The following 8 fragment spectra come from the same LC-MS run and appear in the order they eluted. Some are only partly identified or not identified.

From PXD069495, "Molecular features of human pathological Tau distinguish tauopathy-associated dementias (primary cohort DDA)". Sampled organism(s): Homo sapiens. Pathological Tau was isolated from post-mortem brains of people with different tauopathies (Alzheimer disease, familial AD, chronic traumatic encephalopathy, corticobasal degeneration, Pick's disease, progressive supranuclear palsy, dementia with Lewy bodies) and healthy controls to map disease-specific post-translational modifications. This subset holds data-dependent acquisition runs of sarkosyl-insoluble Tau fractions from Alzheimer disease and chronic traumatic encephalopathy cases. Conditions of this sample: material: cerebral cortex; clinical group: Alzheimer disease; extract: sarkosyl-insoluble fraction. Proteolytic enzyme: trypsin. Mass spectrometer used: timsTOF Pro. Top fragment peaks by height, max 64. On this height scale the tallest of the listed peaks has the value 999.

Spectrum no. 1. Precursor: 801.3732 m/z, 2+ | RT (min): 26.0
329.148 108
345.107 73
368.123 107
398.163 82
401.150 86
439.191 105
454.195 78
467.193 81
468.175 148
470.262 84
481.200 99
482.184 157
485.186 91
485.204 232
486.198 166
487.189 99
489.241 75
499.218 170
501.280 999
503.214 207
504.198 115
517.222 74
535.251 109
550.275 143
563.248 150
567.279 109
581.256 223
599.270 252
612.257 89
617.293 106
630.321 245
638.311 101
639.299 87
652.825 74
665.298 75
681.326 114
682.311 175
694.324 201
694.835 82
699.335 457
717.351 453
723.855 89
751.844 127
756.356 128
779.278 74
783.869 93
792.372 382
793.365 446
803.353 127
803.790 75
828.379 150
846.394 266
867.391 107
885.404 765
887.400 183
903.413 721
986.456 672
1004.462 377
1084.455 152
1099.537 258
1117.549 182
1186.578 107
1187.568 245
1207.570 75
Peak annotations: y4 501.280 | y5 630.321 | y6 717.351 | y7 846.394 | y8 903.413 | y9 986.456 | y10 1099.537 | y10(2+) 550.275 | y11 1186.578 | y13(2+) 694.324 | y14(2+) 751.844 | b3 329.148 | b5 503.214 | b7 699.335 | b8 756.356 | b9 885.404 | y7-H2O 828.379 | b4-H2O 398.163 | b5-H2O 485.204 | b6-NH3 599.270 | b7-H2O 681.326 | b7-NH3 682.311 | b9-H2O 867.391 | b11-NH3 1084.455 | precursor-H2O(2+) 792.372
Suggested sequence: VDNSSLT[Dehydrated]GESEPQTR 55%; else VDNSS[Dehydrated]LTGESEPQTR 25%; else VDNS[Dehydrated]SLTGESEPQTR 5%

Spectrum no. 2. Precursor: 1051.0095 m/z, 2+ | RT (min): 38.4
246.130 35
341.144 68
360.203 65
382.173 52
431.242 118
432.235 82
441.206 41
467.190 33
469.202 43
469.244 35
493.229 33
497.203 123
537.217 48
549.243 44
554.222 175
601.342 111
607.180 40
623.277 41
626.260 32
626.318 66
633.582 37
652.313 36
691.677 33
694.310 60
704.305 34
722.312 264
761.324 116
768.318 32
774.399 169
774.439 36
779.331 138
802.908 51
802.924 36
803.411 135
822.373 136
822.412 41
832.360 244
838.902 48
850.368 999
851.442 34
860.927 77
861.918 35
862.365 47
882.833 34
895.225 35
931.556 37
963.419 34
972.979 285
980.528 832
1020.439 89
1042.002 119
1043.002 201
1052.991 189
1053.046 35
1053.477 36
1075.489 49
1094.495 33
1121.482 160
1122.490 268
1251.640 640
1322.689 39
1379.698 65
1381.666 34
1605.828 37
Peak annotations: y3 360.203 | y6 601.342 | y10 980.528 | b12 963.419 | b13 1020.439 | b14 1121.482 | precursor-H2O(2+) 1042.002 | internal-PGAD 341.144
Suggested sequence: [Formyl]-GSPGADGPAGAPGTPGPQGIAGQR 30%

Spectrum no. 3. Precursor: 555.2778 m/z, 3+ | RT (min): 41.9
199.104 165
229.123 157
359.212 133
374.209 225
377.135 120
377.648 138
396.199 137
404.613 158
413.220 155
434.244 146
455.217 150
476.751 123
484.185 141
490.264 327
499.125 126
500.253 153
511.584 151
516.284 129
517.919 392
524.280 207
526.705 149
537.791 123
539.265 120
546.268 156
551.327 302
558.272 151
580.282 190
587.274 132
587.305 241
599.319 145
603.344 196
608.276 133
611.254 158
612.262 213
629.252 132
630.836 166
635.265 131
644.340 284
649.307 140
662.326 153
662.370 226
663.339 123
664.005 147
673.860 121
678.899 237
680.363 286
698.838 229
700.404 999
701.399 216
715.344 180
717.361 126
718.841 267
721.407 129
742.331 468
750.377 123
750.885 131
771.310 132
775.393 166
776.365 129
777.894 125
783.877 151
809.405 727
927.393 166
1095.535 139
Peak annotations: y4 551.327 | y5 680.363 | y6 809.405 | y8(2+) 490.264 | y12(2+) 698.838 | b8 742.331 | y5-NH3 663.339 | y6-H2O(2+) 396.199 | y9-NH3(2+) 539.265 | y13-NH3(2+) 718.841
Suggested sequence: IPGTSNN[Deamidated]GLEEEFKK 55%; else IPGTSN[Deamidated]NGLEEEFKK 5%

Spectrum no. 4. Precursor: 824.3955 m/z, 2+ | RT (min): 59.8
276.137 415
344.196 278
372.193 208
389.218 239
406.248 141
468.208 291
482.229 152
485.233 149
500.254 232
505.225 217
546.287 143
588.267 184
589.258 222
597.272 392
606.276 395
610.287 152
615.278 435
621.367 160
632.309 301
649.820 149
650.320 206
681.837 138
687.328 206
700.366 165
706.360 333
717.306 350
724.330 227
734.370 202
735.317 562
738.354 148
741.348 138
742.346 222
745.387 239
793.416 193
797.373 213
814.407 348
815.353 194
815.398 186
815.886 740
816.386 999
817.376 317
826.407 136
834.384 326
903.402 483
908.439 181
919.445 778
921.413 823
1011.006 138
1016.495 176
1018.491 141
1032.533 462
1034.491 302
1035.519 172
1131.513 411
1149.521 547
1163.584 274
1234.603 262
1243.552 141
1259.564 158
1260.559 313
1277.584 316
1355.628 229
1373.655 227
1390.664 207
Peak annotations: y4 505.225 | y5 606.276 | y6 735.317 | y7 834.384 | y8 903.402 | y9 1016.495 | y10 1131.513 | y11 1259.564 | b2 276.137 | b3 389.218 | b5 632.309 | b6 745.387 | b7 814.407 | y5-H2O 588.267 | y5-NH3 589.258 | y6-H2O 717.306 | y7-H2O 816.386 | y12-NH3 1355.628 | y13-NH3(2+) 742.346 | b3-NH3 372.193 | b4-NH3 500.254 | b5-NH3 615.278 | b7-NH3 797.373 | precursor-H2O(2+) 815.398 | precursor-NH3(2+) 815.886 | internal-QIQD 485.233
Suggested sequence: FQIQDIS[Dehydrated]VETEDNK 80%

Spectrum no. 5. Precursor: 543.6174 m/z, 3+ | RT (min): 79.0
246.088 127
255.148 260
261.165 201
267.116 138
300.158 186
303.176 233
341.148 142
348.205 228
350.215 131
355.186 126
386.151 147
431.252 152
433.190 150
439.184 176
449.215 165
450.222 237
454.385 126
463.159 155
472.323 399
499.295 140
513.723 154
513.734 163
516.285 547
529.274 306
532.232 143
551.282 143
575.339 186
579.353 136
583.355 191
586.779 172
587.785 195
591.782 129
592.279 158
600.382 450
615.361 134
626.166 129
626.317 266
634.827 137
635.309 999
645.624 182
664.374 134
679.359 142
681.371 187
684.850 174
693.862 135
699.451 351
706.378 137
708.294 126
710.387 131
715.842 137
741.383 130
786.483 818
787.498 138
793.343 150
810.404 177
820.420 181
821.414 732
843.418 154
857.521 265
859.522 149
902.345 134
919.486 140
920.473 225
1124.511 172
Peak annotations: y5 575.339 | y6 706.378 | y7 821.414 | y8 920.473 | y9(2+) 529.274 | y10(2+) 586.779 | y11(2+) 635.309 | y12(2+) 684.850 | y13(2+) 741.383 | b6(2+) 355.186 | b10-NH3 1124.511 | internal-VPDH 449.215
Suggested sequence: FLVPDHVN[Deamidated]MSELVK 98%
Mods: deamidation on N8 | Elemental formula: C74H117N17O22S | Theoretical neutral mass: 1627.8280 Da | Matched intensity: 26% | Cleavages seen: 9 of 13 | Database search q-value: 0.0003 | Taxon: Homo sapiens

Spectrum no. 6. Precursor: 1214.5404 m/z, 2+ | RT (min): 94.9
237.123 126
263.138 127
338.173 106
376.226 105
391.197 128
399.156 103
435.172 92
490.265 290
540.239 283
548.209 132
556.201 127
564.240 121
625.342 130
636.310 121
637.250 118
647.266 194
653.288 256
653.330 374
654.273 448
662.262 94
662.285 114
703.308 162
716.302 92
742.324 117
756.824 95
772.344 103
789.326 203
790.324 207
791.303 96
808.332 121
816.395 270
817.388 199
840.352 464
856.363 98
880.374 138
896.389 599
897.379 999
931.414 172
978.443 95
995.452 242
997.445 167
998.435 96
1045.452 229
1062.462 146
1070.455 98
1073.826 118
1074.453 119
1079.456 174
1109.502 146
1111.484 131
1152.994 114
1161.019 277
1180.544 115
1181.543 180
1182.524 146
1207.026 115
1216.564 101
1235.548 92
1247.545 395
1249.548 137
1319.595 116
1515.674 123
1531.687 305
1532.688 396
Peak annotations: y2 237.123 | y3 338.173 | y5 540.239 | y6 654.273 | y7 840.352 | y8 897.379 | y11 1181.543 | b2 263.138 | b3 376.226 | b4 490.265 | b5 653.330 | b6 816.395 | b7 931.414 | b8 1062.462 | b10 1247.545 | b13 1531.687 | y6-NH3 637.250 | y9-H2O 978.443 | y12-NH3 1235.548 | b5-NH3 636.310 | b8-NH3 1045.452 | internal-YIN 391.197 | internal-NYYD 556.201 | b13 M+1 1532.688
Suggested sequence: VYINYYDMNAANVGWNN[Deamidated]STFA 50%; else VYINYYDMNAANVGWNNSTFA with an M+1 precursor 40%; else VYINYYDMNAANVGWN[Deamidated]NSTFA 5%
Taxon: Homo sapiens

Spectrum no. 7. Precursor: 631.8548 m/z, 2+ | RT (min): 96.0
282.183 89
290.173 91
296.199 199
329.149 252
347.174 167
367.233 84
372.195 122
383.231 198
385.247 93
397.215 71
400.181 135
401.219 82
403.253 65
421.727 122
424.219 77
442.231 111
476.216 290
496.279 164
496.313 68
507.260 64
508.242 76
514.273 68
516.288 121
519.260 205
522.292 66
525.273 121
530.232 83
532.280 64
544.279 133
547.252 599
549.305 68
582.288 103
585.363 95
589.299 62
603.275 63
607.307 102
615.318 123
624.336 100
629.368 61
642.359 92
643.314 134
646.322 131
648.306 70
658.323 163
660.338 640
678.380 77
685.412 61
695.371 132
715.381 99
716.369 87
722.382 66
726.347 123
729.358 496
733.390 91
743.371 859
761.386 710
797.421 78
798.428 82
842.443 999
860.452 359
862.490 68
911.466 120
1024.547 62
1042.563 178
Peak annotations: y3 290.173 | y4 403.253 | b3 347.174 | b4 476.216 | b5 547.252 | b6 660.338 | b7 761.386 | b8 860.452 | y4-H2O 385.247 | y6-H2O 585.363 | b5-NH3 530.232 | b6-NH3 643.314 | b7-H2O 743.371 | b8-H2O 842.443 | b10-H2O 1042.563 | a5 519.260 | a7 733.390 | internal-AQE 329.149 | internal-QEAL 442.231
Suggested sequence: FAQEALTVLSLA 99%
Mods: none | Elemental formula: C58H95N13O18 | Theoretical neutral mass: 1261.6918 Da | Matched intensity: 56% | Cleavages seen: 7 of 11 | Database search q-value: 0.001 | Taxon: Homo sapiens

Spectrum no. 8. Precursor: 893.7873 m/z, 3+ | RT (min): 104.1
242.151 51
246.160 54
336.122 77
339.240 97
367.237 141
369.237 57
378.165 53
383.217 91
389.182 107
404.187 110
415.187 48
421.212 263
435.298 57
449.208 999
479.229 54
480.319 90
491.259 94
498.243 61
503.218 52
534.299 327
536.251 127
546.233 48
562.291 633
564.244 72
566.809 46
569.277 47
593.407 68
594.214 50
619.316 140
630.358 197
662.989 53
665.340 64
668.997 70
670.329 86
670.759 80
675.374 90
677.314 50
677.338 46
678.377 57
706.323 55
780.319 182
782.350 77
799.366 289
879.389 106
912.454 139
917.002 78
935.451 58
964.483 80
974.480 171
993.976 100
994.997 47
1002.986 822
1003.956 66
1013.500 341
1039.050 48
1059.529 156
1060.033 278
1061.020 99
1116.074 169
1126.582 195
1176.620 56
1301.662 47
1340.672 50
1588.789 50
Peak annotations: y2 246.160 | y3 383.217 | y4 498.243 | y5 569.277 | y6 670.329 | y7 799.366 | y8 912.454 | y9 1013.500 | y10 1126.582 | y12 1340.672 | y14 1588.789 | y17(2+) 974.480 | y18(2+) 1002.986 | y19(2+) 1059.529 | y20(2+) 1116.074 | b3 336.122 | b4 449.208 | b5 562.291 | b6 675.374 | y7-NH3 782.350 | y18-H2O(2+) 993.976 | a4 421.212 | a5 534.299 | y19(2+) M+1 1060.033
Suggested sequence: ALC[Trioxidation]LLLGPDFFTDVITIETADHAR 85%
Mods: trioxidation on C3 | Elemental formula: C119H187N29O39S | Theoretical neutral mass: 2678.3262 Da | Matched intensity: 64% | Cleavages seen: 16 of 23 | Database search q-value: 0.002 | Taxon: Homo sapiens